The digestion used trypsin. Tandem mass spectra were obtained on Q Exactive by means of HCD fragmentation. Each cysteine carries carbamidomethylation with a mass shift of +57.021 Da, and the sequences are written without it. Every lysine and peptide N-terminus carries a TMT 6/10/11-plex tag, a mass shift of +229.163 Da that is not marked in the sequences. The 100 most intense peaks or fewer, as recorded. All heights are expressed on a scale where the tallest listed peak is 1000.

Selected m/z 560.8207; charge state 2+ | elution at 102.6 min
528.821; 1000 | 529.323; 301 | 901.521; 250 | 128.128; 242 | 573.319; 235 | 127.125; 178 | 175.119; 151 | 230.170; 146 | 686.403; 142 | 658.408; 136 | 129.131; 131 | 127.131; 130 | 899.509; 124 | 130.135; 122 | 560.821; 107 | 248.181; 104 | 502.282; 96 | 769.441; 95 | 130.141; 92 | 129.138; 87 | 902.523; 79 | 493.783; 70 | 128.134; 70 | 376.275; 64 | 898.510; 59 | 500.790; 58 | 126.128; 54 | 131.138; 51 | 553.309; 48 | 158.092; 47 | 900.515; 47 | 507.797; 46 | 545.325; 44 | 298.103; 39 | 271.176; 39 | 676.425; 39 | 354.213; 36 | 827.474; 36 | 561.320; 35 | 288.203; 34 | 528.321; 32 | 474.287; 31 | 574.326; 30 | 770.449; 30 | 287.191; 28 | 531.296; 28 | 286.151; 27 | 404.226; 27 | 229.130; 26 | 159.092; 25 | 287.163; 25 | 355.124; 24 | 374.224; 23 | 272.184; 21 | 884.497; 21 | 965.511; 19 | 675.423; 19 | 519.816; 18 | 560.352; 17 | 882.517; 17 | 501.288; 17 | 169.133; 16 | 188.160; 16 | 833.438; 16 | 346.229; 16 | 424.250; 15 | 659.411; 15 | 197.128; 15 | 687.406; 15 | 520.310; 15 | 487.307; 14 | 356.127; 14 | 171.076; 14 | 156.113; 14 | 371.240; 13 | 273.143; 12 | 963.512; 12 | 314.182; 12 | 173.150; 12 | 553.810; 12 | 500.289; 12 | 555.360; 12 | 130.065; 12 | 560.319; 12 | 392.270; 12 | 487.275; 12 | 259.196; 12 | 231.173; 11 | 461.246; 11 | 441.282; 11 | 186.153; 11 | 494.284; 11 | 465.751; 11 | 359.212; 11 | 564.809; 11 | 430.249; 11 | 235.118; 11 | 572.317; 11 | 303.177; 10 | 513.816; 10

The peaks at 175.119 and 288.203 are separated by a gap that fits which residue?
Gap of 113.084 observed, consistent with residue mass 113.084 for leucine or isoleucine (L/I).

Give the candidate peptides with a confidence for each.
1) GSQAIM(ox)LR (0.99)

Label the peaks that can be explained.
175.119 → y1
288.203 → y2
287.191 → b1
374.224 → b2
502.282 → b3
573.319 → b4
686.403 → b5
833.438 → b6
158.092 → y1-NH3
271.176 → y2-NH3
371.240 → y3-CH4SO
531.296 → y4-NH3
555.360 → y5-CH4SO
770.449 → y7-CH4SO
769.441 → b6-CH4SO
259.196 → a1
346.229 → a2
474.287 → a3
545.325 → a4
658.408 → a5
528.821 → precursor-CH4SO(2+)
560.821 → precursor(2+)
230.170 → tag ion
126.128 → reporter
127.125 → reporter
127.131 → reporter
128.128 → reporter
128.134 → reporter
129.131 → reporter
129.138 → reporter
130.135 → reporter
130.141 → reporter
131.138 → reporter
231.173 → tag ion iso1
529.323 → precursor-CH4SO(2+) iso1
561.320 → precursor(2+) iso1
574.326 → b4 iso1
659.411 → a5 iso1
687.406 → b5 iso1

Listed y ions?
y1 and y2.

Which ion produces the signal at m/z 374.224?
At m/z 374.224: b2, corresponding to the first 2 residues (GS), charge 1+.